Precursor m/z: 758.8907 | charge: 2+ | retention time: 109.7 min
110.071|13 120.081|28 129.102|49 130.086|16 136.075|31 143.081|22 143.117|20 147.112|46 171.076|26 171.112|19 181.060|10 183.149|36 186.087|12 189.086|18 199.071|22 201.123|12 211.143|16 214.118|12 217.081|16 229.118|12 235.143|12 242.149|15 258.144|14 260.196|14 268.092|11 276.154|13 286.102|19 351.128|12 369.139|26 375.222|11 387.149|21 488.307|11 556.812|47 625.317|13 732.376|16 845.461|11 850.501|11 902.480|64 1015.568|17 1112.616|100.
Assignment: ESSTPLGLEDLVEK
Match confidence: 0.99
Other contenders: nothing close
Modifications: none; Chemical formula: C65H109N15O26; Bond coverage: 10 of 13; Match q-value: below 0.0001; Taxon: Sparus aurata; Neutral mass: 1515.767 Da; Residues the ladder does not order: E1-S2, S3-T4, E9-D10
Marked peaks: 129.102 y1-H2O, 130.086 y1-NH3, 143.117 int LG-CO, 147.112 y1, 171.112 int LG, 183.149 int PL-CO, 189.086 a2, 199.071 b2-H2O, 201.123 int DL-CO, 211.143 int PL, 217.081 b2, 229.118 int DL, 258.144 y2-H2O, 276.154 y2, 286.102 b3-H2O, 375.222 y3, 387.149 b4-H2O, 488.307 y4, 556.812 y10++, 625.317 int PLGLED, 732.376 y6, 845.461 y7, 902.480 y8, 1015.568 y9, 1112.616 y10

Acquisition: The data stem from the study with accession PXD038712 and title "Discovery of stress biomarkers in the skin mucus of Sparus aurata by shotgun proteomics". The sample derives from Sparus aurata. Conditions of this sample: material: skin mucus; treatment: hypoxia. The digesting enzyme was trypsin. The mass spectrometer used for acquisition was Q Exactive.